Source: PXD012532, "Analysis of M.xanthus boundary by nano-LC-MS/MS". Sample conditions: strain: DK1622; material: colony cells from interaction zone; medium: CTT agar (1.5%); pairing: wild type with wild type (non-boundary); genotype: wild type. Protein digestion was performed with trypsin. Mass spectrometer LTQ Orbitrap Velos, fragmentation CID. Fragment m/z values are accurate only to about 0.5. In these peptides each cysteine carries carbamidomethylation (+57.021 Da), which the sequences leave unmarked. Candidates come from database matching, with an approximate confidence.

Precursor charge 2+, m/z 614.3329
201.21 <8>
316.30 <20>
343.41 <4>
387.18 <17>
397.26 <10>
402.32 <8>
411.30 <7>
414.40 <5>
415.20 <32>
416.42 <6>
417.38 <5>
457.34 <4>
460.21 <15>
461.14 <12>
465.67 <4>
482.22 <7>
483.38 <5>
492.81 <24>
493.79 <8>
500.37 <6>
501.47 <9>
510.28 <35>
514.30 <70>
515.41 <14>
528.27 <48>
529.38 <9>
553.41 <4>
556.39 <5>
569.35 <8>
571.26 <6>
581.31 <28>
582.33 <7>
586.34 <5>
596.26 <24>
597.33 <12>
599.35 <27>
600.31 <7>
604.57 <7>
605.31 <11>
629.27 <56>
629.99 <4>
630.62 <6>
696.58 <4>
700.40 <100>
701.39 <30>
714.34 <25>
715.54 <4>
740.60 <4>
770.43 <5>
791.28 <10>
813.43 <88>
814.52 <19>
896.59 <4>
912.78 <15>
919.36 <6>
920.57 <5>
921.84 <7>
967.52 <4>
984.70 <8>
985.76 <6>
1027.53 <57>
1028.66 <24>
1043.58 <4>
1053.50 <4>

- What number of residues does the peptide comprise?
  A total of 11 residues.

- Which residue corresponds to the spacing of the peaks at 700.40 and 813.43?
  Gap 113.03: leucine or isoleucine (L/I), residue mass 113.08.

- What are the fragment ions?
  514.30	y4+
629.27	y5+ +D
700.40	y6+ +A
813.43	y7+ +L
1027.53	y9+ +DV
201.21	b2+ +TV
316.30	b3+ +D
415.20	b4+ +V
528.27	b5+ +L
599.35	b6+ +A
714.34	b7+ +D
1053.50	b10+ +PEI
397.26	b4-H2O+
510.28	b5-H2O+
581.31	b6-H2O+
387.18	a4+
500.37	a5+
605.31	precursor-H2O++
515.41	y4+ 13C
529.38	b5+ 13C
582.33	b6-H2O+ 13C
600.31	b6+ 13C
701.39	y6+ 13C
814.52	y7+ 13C
1028.66	y9+ 13C

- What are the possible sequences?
  TVDVLADPEIR [very high, 99%]

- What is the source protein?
  Glutaredoxin (MXAN_2024, Q1DAS0), residues 49 to 59.

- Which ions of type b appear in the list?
  b2, b3, b4, b5, b6, b7 and b10.

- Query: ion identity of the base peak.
  What appears at m/z 700.40 is y6+, namely the last 6 residues (ADPEIR), charge 1+.